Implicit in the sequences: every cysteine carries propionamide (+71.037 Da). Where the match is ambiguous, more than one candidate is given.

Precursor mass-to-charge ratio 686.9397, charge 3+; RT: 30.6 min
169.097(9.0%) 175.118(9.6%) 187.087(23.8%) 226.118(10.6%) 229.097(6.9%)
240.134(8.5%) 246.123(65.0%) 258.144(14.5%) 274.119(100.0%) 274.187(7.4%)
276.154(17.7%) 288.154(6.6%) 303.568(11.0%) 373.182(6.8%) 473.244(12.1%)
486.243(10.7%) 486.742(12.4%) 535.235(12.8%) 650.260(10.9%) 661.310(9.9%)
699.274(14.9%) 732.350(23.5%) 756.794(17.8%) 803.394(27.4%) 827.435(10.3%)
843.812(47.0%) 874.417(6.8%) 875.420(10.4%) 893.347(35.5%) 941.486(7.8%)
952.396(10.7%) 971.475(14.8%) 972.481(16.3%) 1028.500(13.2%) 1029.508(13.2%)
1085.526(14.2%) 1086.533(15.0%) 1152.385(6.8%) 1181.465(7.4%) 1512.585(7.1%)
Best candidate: SWVCDTDNDCKDGSDEK, probability 0.99
Modifications: only the fixed ones
Elemental formula: C81H123N23O36S2
Calculated mass: 2057.7942 Da
Mass error: +1.5 ppm
Share of listed intensity explained: 57%
Backbone bonds with an ion: 9 of 16
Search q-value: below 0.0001
Organism: Bos taurus
Precursor neutral mass: 2057.797 Da
Order not shown by the fragments: S1-W2, T6-D7, N8-D9, C10-K11, G13-D15, E16-K17
Peak annotations: y3-18^2+ (187.087), a2 (246.123), y2-18 (258.144), b2 (274.119), y2 (276.154), b3 (373.182), y5 (535.235), y6 (650.260), y12^2+ (699.274), y13^2+ (756.794), y14^2+ (843.812), y15^2+ (893.347), y8 (952.396), y10 (1181.465), y13 (1512.585)
Probable co-eluting peptide: TGSRPSIQGGSGPAAAEEEVR [z=3] - y1 (175.118), y2 (274.187), y5 (661.310), y6 (732.350), b8 (827.435), y8 (874.417), y9 (971.475), y10 (1028.500), b12 (1085.526)

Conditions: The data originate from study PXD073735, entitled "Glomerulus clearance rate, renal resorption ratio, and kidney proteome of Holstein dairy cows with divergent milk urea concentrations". Sample source (organism): Bos taurus. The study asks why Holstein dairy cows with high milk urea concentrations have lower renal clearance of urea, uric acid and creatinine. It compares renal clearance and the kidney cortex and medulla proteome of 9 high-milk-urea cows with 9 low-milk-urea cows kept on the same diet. Sample details: strain: German Holstein; material: kidney cortex and medulla; medium: total mixed ration, 15% crude protein. Digested with trypsin. The peptides were measured on Q Exactive HF.